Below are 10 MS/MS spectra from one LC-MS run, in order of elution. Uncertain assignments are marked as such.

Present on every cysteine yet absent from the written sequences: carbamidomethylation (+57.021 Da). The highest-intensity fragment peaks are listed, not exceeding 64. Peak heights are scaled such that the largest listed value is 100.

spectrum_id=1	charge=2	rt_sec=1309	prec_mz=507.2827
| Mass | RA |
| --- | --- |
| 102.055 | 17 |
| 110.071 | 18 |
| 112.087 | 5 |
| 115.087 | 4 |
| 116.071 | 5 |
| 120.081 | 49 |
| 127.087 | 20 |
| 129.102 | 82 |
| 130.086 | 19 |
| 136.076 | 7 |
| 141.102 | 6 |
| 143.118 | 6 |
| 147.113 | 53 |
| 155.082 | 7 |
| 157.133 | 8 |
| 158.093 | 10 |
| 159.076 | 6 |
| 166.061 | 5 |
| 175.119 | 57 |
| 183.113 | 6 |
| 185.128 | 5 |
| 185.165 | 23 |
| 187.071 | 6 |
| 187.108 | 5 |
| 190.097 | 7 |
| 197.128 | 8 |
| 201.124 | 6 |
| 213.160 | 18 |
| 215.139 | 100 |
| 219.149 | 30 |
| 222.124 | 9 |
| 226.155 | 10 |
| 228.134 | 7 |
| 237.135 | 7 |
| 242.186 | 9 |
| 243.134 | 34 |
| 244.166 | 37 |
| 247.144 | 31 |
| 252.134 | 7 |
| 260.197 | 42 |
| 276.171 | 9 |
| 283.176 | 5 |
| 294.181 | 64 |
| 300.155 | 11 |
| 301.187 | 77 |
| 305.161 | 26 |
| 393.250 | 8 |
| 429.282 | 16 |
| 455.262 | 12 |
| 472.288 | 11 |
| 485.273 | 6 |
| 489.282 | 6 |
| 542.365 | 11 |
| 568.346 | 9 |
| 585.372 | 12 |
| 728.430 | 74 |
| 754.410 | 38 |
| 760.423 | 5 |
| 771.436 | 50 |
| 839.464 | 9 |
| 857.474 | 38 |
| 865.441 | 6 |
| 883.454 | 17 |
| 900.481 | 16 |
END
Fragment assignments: imm E 102.055; a1 129.102; y1-NH3 130.086; y1 147.113; y2-H2O 226.155; y2 244.166; y3-H2O 283.176; GEL internal 300.155; y3 301.187; y4 429.282; y5 542.365; y7 728.430; y8-H2O 839.464; y8 857.474
Sequence: (+43.01)-LEGELKGPK
P(correct): 80%
Other possibilities: LEGELK(+43.01)GPK (confidence 10%)
Protein's organism: Homo sapiens
Neutral mass: 1012.551 Da

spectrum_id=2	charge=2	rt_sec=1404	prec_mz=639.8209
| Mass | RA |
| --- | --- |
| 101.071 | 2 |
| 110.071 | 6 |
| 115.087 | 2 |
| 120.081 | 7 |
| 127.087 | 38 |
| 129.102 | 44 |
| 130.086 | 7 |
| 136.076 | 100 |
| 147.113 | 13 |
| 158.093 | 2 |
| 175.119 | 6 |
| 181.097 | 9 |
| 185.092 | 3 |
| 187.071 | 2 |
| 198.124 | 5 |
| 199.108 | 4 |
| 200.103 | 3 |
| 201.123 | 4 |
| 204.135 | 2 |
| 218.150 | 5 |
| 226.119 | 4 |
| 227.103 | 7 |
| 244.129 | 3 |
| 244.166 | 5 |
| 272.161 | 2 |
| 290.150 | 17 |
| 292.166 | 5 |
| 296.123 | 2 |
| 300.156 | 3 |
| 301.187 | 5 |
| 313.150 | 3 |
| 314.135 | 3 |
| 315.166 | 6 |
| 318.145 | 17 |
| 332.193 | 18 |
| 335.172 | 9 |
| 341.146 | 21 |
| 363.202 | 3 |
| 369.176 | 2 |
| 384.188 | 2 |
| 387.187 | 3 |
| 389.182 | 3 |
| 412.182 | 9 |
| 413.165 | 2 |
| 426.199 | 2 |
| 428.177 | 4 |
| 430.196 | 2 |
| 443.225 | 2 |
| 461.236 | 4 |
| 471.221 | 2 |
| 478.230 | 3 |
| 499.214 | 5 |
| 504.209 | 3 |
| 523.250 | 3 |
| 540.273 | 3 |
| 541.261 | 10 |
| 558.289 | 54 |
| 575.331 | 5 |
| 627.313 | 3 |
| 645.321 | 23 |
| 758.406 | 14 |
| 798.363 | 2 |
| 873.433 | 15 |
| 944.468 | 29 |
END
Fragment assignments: y1-H2O 129.102; y1-NH3 130.086; imm Y 136.076; y1 147.113; SP internal 185.092; AD internal 187.071; PE-CO internal 199.108; y2-NH3 201.123; y2 218.150; PE internal 227.103; SPE-H2O internal 296.123; ADL internal 300.156; SPE internal 314.135; y3-NH3 315.166; b2-NH3 318.145; y3 332.193; b2 335.172; PEN internal 341.146; ADLS internal 387.187; b3-NH3 389.182; PENA internal 412.182; SPEN internal 428.177; y4-H2O 443.225; y4 461.236; b4-NH3 504.209; y5-H2O 540.273; y5-NH3 541.261; y5 558.289; y6-H2O 627.313; y6 645.321; y7 758.406; y8 873.433; y9 944.468
Sequence: (+43.01)-YKADLSPENAK
P(correct): 99%
Modifications: carbamylation on the N-terminus
Protein's organism: Homo sapiens
Neutral mass: 1277.627 Da
Order not fixed by the main ion series: Y1-K2

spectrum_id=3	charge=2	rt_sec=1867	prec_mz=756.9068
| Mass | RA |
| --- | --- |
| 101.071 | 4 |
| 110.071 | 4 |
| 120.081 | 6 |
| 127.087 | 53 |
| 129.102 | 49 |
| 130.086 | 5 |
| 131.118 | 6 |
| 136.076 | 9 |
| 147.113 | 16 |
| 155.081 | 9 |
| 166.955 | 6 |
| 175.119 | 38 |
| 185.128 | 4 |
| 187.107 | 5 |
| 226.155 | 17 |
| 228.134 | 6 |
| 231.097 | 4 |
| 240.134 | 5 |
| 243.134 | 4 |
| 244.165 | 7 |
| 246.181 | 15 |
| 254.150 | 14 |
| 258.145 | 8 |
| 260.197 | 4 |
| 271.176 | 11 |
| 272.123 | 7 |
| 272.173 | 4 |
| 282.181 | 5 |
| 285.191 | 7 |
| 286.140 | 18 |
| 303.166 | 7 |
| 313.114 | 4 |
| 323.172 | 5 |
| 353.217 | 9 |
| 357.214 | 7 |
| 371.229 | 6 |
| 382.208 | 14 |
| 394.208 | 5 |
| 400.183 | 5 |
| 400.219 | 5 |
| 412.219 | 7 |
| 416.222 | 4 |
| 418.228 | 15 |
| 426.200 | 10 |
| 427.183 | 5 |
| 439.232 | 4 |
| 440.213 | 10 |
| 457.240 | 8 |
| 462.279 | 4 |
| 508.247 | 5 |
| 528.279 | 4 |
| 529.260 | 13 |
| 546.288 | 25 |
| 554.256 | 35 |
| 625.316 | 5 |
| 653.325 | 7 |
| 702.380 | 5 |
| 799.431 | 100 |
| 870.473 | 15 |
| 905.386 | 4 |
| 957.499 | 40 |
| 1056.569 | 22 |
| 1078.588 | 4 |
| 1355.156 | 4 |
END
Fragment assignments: imm Q 101.071; PG-CO internal 127.087; y1-H2O 129.102; y1-NH3 130.086; y1 147.113; PG internal 155.081; VS internal 187.107; VQ internal 228.134; y2 246.181; PGV internal 254.150; a3 258.145; K(+43.01)V internal 271.176; GDV internal 272.123; IK(+43.01) internal 285.191; b3 286.140; PGVQ internal 382.208; VQGD internal 400.183; y8^2 400.219; y4 418.228; b4-H2O 439.232; b4-NH3 440.213; b4 457.240; y5-H2O 528.279; y5-NH3 529.260; y5 546.288; PGVQGD internal 554.256; b13-H2O^2 625.316; y7 702.380; y8 799.431; y9 870.473; y10 957.499; y11 1056.569
Sequence: GDIK(+43.01)VSAPGVQGDVK
P(correct): 95%
Modifications: carbamylation on K4
Protein's organism: Homo sapiens
Neutral mass: 1511.799 Da
Order not fixed by the main ion series: G1-I3, G9-V10, G12-D13

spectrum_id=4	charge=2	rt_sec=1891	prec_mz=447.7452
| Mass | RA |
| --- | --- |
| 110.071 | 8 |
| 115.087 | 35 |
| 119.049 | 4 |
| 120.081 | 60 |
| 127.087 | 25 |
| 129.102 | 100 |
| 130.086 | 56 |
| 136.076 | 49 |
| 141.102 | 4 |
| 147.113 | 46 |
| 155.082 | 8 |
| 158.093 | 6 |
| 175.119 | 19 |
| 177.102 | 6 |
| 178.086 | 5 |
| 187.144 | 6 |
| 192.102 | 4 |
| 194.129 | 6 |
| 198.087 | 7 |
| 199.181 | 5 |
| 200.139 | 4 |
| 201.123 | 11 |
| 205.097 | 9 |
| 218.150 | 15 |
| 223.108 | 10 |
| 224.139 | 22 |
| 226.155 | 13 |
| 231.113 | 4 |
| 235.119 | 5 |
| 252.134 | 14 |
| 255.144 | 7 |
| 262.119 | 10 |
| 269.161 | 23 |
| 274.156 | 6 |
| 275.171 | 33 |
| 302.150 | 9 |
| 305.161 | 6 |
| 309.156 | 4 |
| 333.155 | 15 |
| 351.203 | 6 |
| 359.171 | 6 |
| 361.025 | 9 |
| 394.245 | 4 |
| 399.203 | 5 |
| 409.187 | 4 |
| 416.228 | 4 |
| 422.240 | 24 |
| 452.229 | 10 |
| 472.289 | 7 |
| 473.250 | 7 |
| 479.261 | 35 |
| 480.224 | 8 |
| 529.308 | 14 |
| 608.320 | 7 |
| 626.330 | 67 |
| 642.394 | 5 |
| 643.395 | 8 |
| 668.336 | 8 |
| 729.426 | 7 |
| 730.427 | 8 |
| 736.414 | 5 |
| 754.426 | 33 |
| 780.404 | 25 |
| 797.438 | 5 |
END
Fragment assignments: imm F 120.081; y1-H2O 129.102; y1-NH3 130.086; y1 147.113; FG-CO internal 177.102; y2-H2O 200.139; y2-NH3 201.123; FG internal 205.097; y2 218.150; b2-NH3 252.134; GFG internal 262.119; b2 269.161; y3 275.171; b5-NH3^2 302.150; GFGA internal 333.155; b3-NH3 399.203; FGFG internal 409.187; b3 416.228; y4 422.240; b4 473.250; y5 479.261; y6 626.330; y7 754.426
Sequence: (+43.01)-PKFGFGAK
P(correct): 99%
Modifications: carbamylation on the N-terminus
Protein's organism: Homo sapiens
Neutral mass: 893.476 Da
Order not fixed by the main ion series: none

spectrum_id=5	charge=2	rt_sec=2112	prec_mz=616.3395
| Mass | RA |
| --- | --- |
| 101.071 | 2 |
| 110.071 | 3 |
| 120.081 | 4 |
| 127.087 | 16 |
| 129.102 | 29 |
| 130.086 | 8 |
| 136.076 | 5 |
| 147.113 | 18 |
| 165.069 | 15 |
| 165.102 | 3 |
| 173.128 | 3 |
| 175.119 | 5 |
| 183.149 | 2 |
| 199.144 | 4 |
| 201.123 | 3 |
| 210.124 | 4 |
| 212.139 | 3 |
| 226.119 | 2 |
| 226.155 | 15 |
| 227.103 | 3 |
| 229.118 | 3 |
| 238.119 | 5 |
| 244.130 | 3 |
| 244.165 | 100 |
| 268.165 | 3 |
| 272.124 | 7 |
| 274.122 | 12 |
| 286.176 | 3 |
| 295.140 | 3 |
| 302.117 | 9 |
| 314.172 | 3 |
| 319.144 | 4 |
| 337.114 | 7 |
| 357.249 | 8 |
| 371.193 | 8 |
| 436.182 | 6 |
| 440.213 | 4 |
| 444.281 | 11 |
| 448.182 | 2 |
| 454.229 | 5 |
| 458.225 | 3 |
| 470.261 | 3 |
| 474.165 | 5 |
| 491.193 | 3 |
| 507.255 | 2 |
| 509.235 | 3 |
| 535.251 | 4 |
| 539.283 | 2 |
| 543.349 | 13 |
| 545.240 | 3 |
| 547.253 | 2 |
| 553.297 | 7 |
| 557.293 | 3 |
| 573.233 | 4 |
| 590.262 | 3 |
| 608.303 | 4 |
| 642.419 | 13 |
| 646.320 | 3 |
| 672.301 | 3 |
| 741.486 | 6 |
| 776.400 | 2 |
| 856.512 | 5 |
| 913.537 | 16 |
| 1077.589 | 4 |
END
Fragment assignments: y1-H2O 129.102; y1-NH3 130.086; y1 147.113; SL-CO internal 173.128; VV internal 199.144; SL internal 201.123; y2-H2O 226.155; y2 244.165; VVS-H2O internal 268.165; GDV internal 272.124; VVS internal 286.176; b2-NH3 302.117; DVV internal 314.172; b2 319.144; y3 357.249; GDVV internal 371.193; y4 444.281; b4-NH3 474.165; b4 491.193; y5 543.349; b5-NH3 573.233; b5 590.262; y6 642.419; b6-NH3 672.301; y7 741.486; y8 856.512; y9 913.537
Sequence: (+43.01)-M(+15.99)KGDVVVSLPK
P(correct): 98%
Modifications: carbamylation on the N-terminus and oxidation on M1
Protein's organism: Homo sapiens
Neutral mass: 1230.664 Da
Order not fixed by the main ion series: M1-K2

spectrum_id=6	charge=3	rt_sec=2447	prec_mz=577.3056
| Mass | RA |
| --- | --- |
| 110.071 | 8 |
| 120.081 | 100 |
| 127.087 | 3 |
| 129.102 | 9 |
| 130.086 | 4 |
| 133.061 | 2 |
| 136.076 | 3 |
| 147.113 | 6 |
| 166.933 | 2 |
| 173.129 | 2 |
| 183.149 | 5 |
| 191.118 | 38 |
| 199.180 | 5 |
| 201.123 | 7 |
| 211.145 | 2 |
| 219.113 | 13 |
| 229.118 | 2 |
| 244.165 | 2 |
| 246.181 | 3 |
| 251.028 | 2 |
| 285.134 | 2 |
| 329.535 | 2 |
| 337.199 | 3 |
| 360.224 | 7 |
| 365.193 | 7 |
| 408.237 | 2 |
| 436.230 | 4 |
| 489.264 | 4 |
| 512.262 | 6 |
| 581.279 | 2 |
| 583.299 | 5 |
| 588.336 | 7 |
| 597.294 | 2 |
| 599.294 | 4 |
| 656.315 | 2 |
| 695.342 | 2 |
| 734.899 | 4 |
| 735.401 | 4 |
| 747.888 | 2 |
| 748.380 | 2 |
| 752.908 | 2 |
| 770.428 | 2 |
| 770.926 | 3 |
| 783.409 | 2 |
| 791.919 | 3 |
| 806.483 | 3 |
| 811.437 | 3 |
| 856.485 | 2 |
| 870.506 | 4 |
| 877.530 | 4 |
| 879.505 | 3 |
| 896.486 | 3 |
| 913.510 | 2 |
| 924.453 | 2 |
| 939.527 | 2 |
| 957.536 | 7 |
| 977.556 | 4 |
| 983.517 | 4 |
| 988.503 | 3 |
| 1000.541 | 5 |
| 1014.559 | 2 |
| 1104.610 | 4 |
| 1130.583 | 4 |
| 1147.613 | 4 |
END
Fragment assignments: imm H 110.071; imm F 120.081; y1-H2O 129.102; y1-NH3 130.086; y1 147.113; VE-CO internal 201.123; VE internal 229.118; y2 246.181; HF internal 285.134; y4 360.224; GGLH internal 365.193; y5 489.264; y6 588.336; y15^2 734.899; y15^2 M+1 735.401; y9 870.506; y10-H2O 939.527; y10 957.536; y11 1104.610
Sequence: (+43.01)-FAGGLHFSGPKVEGGVK
P(correct): 85%
Other possibilities: FAGGLHFSGPK(+43.01)VEGGVK (confidence 15%)
Modifications: carbamylation on the N-terminus
Protein's organism: Homo sapiens
Neutral mass: 1728.895 Da
Order not fixed by the main ion series: F1-A2, G3-H6, G9-K11

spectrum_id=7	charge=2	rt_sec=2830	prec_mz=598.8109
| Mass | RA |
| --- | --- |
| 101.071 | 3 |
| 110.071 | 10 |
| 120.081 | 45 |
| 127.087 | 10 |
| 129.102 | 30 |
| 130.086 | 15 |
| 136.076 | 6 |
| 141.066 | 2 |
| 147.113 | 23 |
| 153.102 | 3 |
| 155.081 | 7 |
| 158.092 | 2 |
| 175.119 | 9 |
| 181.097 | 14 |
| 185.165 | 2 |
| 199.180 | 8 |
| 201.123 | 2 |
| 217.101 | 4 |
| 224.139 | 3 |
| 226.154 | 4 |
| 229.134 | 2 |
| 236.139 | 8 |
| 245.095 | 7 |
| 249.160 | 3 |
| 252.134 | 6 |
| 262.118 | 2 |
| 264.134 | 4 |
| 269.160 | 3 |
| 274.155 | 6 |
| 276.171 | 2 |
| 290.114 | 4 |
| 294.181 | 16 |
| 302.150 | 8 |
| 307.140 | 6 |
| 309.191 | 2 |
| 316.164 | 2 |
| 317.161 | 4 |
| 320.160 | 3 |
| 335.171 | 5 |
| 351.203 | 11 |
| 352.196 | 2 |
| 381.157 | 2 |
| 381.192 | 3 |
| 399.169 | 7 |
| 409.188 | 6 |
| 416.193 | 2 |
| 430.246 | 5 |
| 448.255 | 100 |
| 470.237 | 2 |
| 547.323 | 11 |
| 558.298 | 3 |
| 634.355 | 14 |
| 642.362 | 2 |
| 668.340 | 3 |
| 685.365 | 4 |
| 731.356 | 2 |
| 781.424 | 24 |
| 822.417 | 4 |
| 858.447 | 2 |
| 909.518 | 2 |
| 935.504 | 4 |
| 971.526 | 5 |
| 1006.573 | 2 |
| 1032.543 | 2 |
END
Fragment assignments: imm F 120.081; PG-CO internal 127.087; y1-H2O 129.102; y1-NH3 130.086; y1 147.113; PG internal 155.081; PK internal 226.154; y2-H2O 276.171; y2 294.181; PGF internal 302.150; y3 351.203; b3-CH4SO 352.196; b3-NH3 399.169; b3 416.193; y4-H2O 430.246; y4 448.255; y5 547.323; y6 634.355; b6-CH4SO 685.365; b6-H2O 731.356; y7 781.424; y8 909.518; y9 1006.573
Sequence: (+43.01)-M(+15.99)PKFSVPGFK
P(correct): 99%
Modifications: carbamylation on the N-terminus and oxidation on M1
Protein's organism: Homo sapiens
Neutral mass: 1195.607 Da
Order not fixed by the main ion series: none

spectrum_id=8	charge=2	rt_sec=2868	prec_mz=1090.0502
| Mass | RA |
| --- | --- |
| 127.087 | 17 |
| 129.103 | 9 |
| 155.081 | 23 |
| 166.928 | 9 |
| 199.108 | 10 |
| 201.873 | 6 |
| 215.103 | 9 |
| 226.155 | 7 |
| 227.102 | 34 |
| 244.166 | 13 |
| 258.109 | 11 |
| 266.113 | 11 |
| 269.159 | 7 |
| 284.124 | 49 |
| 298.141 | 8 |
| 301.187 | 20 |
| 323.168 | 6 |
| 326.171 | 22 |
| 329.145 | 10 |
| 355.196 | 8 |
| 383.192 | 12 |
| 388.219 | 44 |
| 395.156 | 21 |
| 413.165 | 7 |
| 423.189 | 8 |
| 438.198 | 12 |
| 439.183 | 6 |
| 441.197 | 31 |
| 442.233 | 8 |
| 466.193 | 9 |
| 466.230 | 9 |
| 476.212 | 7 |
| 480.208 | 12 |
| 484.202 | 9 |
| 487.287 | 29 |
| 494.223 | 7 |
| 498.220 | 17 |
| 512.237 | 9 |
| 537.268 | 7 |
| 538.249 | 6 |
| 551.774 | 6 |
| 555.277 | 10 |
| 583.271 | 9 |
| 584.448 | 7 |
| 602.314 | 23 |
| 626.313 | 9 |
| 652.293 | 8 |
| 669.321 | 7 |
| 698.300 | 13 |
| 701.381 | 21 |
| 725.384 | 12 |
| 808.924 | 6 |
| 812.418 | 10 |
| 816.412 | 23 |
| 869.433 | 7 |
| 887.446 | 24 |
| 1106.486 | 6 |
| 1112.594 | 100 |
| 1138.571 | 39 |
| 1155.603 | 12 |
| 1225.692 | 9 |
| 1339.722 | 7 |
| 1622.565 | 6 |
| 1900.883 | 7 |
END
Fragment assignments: y1-H2O 129.103; y2-H2O 226.155; y2 244.166; EGP-H2O internal 266.113; EGP internal 284.124; y3 301.187; PEV internal 326.171; DVN internal 329.145; GPEV internal 383.192; y4 388.219; EGPE internal 413.165; PEVD internal 441.197; DVNL internal 442.233; y5 487.287; y6 602.314; PKADVD internal 626.313; y7 701.381; y8 816.412; y9-H2O 869.433; y9 887.446; y11 1112.594; y13 1339.722
Sequence: (+43.01)-AEGPEVDVNLPKADVDVSGPK
P(correct): 50%
Other possibilities: AEGPEVDVNLPK(+43.01)ADVDVSGPK (confidence 50%)
Protein's organism: Homo sapiens
Neutral mass: 2178.086 Da

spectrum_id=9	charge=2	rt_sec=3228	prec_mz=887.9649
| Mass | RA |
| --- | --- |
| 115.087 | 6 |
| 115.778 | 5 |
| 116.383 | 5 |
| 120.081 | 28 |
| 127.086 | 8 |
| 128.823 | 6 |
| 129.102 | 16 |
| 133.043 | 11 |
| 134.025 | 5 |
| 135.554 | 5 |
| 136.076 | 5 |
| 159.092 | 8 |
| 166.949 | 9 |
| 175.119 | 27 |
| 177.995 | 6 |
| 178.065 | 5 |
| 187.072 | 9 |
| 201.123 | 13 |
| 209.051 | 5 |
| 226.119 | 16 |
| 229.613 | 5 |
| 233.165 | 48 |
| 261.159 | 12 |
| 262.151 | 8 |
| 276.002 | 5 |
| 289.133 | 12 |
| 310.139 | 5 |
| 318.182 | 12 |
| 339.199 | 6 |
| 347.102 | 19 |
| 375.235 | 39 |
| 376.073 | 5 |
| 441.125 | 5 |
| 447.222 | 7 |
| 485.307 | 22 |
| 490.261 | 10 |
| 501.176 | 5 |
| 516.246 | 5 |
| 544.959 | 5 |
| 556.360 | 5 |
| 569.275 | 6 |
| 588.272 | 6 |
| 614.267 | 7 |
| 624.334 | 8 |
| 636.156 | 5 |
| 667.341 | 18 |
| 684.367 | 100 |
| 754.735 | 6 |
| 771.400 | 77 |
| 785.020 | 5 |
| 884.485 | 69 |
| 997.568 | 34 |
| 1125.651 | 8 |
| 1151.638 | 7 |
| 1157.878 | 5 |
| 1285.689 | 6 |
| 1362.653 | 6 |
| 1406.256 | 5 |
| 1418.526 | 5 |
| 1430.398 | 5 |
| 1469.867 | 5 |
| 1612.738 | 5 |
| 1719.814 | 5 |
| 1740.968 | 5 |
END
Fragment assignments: imm F 120.081; imm C(cam) 133.043; y1 175.119; GE internal 187.072; LS internal 201.123; y2 262.151; CK internal 289.133; PPD internal 310.139; GEC internal 347.102; y3 375.235; y4 490.261; y6-NH3 667.341; y6 684.367; y7 771.400; y8 884.485; y9 997.568; y10 1125.651; y11 1285.689
Sequence: (+43.01)-FIGECKILSPPDISR
P(correct): 75%
Other possibilities: FIGECK(+43.01)ILSPPDISR (confidence 25%)
Protein's organism: Homo sapiens
Neutral mass: 1773.915 Da

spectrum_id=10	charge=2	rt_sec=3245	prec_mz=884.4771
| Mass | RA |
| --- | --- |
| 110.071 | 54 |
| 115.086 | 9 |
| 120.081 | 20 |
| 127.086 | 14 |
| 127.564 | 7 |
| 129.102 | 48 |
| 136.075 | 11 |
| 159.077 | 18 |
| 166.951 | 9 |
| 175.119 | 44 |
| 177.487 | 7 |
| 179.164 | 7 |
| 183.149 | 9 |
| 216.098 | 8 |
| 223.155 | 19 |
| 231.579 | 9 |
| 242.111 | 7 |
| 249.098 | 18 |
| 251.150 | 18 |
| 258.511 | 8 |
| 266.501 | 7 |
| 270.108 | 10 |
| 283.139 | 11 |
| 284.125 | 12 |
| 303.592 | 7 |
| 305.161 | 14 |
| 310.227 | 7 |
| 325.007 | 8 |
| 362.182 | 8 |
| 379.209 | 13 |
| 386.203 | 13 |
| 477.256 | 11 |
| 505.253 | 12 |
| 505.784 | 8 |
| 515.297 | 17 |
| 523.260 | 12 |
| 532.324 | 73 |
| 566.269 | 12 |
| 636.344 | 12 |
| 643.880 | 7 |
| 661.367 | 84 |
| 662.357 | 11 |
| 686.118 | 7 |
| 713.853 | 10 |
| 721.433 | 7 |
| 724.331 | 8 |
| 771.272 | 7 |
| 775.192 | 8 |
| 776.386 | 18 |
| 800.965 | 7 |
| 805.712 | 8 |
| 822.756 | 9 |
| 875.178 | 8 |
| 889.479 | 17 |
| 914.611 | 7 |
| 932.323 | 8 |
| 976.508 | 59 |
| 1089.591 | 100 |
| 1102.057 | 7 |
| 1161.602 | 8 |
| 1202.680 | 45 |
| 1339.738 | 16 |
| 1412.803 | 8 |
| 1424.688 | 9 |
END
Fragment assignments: imm H 110.071; imm F 120.081; y1 175.119; HL-CO internal 223.155; HL internal 251.150; b2-H2O 283.139; b2-NH3 284.125; y2-NH3 305.161; QHL internal 379.209; y4-NH3 515.297; y4 532.324; b4 566.269; y5 661.367; y6 776.386; y7 889.479; y8 976.508; y9 1089.591; y10 1202.680; y11 1339.738
Sequence: (+43.01)-EKQHLLSIDEPLFR
P(correct): 99%
Modifications: carbamylation on the N-terminus
Protein's organism: Homo sapiens
Neutral mass: 1766.940 Da
Order not fixed by the main ion series: E1-Q3, P11-F13

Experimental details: organism=Homo sapiens. The digest was prepared with trypsin. Ions fragmented via HCD.